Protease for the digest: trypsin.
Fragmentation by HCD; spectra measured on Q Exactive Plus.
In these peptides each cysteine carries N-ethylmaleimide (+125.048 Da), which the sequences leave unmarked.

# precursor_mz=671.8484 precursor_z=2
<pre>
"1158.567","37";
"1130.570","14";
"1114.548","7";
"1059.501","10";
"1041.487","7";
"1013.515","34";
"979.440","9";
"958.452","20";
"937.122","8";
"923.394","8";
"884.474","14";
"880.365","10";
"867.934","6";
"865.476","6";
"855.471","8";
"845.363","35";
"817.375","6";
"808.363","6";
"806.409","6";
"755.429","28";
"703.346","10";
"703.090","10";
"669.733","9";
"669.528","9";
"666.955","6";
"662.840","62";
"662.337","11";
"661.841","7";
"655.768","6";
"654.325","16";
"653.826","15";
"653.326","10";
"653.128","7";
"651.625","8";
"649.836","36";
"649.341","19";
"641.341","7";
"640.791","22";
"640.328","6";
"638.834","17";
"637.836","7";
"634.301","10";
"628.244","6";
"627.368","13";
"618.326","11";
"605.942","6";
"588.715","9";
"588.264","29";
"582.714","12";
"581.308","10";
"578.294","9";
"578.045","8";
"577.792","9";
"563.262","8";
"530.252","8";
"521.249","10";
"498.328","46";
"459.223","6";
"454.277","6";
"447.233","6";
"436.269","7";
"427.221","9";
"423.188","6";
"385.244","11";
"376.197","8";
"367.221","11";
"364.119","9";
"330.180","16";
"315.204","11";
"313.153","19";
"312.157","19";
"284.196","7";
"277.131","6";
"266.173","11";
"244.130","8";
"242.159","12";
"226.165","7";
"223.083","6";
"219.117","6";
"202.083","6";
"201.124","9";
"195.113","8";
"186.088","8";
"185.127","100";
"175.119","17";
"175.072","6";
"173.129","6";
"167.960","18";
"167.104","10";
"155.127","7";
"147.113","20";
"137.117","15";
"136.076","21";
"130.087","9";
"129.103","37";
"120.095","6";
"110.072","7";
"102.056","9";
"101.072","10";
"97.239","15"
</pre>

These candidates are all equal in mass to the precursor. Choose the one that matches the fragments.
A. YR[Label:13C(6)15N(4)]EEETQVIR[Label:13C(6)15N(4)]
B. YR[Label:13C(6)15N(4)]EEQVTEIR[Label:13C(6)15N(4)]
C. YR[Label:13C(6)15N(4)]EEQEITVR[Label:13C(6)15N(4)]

Option C. Matched b and y ion counts: 8 for A, 9 for B and 17 for C.

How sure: 99%
Fragment ions: 185.127 is y1, 662.840 is precursor-H2O++, 498.328 is y4, 1158.567 is b9, 845.363 is b6, 1013.515 is y8, 588.264 is b4, 755.429 is y6, 136.076 is imm. Y, 958.452 is b7, 313.153 is b2-NH3, 330.180 is b2, 884.474 is y7, 1130.570 is a9, 627.368 is y5, 385.244 is y3, 581.308 is y9-H2O++, 1059.501 is b8, 101.072 is imm. Q, 521.249 is b8-H2O++, 201.124 is int. TV, 102.056 is imm. E, 530.252 is b8++, 284.196 is y2, 1041.487 is b8-H2O, 817.375 is a6, 423.188 is b6++, 459.223 is b3, 173.129 is int. TV-CO